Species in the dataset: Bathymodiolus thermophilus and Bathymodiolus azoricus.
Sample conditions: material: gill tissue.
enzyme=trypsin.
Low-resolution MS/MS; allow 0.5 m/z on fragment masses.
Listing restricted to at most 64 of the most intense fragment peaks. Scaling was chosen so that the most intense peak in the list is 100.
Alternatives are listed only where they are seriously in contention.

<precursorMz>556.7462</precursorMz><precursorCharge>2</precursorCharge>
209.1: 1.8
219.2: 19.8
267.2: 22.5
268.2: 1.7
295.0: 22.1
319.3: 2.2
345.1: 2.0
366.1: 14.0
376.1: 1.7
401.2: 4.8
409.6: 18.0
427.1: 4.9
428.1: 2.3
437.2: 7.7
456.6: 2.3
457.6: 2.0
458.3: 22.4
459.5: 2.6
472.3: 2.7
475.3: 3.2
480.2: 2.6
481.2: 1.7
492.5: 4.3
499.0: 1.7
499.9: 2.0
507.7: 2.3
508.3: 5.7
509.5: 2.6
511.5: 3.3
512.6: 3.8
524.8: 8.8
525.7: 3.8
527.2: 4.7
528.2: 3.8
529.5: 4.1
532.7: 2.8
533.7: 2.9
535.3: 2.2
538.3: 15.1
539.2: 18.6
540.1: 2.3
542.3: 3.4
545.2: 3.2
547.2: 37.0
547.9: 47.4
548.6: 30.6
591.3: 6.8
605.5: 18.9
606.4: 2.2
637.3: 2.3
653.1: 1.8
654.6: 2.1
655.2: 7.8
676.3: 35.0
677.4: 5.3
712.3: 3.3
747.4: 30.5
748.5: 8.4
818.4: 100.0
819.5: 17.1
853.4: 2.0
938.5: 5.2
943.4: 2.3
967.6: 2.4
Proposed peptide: YMAAAM[+15.9949]GPER - 99%
Formula: C46H73N13O15S2; Matched intensity: 65%; Cleavages seen: 8 of 9; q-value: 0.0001; Observed mass: 1111.478 Da; Residues whose order the peaks leave open: P8-E9
Peak identities:
- 267.2: a2
- 295.0: b2
- 366.1: b3
- 401.2: y3
- 409.6: y8(2+)
- 437.2: b4
- 458.3: y4
- 459.5: y4+i
- 475.3: y9(2+)
- 480.2: a5
- 508.3: b5
- 509.5: b5+i
- 547.9: precursor-18(2+)
- 605.5: y5
- 606.4: y5+i
- 637.3: b6-18
- 655.2: b6
- 676.3: y6
- 677.4: y6+i
- 712.3: b7
- 747.4: y7
- 748.5: y7+i
- 818.4: y8
- 819.5: y8+i
- 938.5: b9